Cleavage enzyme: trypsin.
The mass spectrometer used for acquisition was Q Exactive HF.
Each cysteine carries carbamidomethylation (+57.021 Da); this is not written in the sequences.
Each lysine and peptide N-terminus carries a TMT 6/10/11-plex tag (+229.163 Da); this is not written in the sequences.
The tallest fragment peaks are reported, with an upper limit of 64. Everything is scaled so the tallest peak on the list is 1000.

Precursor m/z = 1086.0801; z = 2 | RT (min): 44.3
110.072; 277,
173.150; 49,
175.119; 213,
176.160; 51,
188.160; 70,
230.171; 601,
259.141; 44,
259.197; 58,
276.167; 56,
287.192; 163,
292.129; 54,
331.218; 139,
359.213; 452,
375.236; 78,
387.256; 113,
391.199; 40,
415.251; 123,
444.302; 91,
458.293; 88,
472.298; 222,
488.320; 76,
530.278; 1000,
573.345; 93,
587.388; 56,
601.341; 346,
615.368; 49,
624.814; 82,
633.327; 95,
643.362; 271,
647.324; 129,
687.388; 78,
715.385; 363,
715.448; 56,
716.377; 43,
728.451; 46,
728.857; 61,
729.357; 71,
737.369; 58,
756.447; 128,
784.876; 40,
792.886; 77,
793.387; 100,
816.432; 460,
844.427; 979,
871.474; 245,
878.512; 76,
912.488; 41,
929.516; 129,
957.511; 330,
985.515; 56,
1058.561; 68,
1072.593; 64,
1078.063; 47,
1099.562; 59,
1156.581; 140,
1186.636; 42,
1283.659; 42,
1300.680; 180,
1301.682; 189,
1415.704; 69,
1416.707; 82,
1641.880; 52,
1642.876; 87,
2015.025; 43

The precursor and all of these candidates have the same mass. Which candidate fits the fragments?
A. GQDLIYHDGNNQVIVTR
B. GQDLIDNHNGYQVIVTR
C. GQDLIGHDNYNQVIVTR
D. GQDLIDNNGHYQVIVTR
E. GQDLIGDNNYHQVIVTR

GQDLIDNNGHYQVIVTR, option D.

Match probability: 99%
Marked peaks: b(3) = 530.278, intact tag = 230.171, immonium H = 110.072, b(4) = 643.362, b(6) = 871.474, y(1) = 175.119, y(11) M+1 = 1301.682, y(11) = 1300.680, b(1) = 287.192, b(9) = 1156.581, b(10)^2+ = 647.324, b(5) = 756.447, b(2) = 415.251, a(2) = 387.256, b(12)^2+ M+1 = 793.387, y(14) M+1 = 1642.876, y(12) M+1 = 1416.707, y(3) = 375.236, b(12)^2+ = 792.886, y(4) = 488.320, y(7) = 878.512, b(11)^2+ M+1 = 729.357, y(12) = 1415.704, y(9) = 1072.593, b(11)^2+ = 728.857, b(8) = 1099.562, a(1) = 259.197, b(7) = 985.515, y(5) = 587.388, y(2) = 276.167, y(6) = 715.448, internal YQ = 292.129, y(14) = 1641.880, a(4) = 615.368, a(5) = 728.451, y(2)-NH3 = 259.141, y(11)-NH3 = 1283.659, y(10) = 1186.636, internal YQV = 391.199